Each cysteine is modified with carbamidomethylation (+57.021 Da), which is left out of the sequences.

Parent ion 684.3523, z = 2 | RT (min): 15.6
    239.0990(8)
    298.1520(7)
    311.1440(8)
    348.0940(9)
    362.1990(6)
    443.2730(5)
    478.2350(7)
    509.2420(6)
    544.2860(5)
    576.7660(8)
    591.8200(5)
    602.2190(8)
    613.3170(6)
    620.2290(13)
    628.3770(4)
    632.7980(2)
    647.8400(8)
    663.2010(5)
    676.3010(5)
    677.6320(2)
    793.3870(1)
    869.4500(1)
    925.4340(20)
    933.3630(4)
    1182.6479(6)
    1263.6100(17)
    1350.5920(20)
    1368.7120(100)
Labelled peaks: {"y3 +TNK": 362.1990, "y8": 925.4340, "b3 +WKK": 443.2730, "b2-NH3": 298.1520}
Interpretation: WKKGDYLDTNK
Probability correct: 0.60

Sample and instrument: Sample: Flavobacterium johnsoniae. Outer membrane fractions of Flavobacterium johnsoniae wild type and lolA1 or lolB1 deletion strains grown in rich CYE medium were compared by label-free proteomics. The aim was to see which outer membrane proteins and lipoproteins, especially gliding and Type IX secretion components, depend on LolA1 and LolB1. Peptides were generated by digestion with trypsin. Instrument used: timsTOF Pro.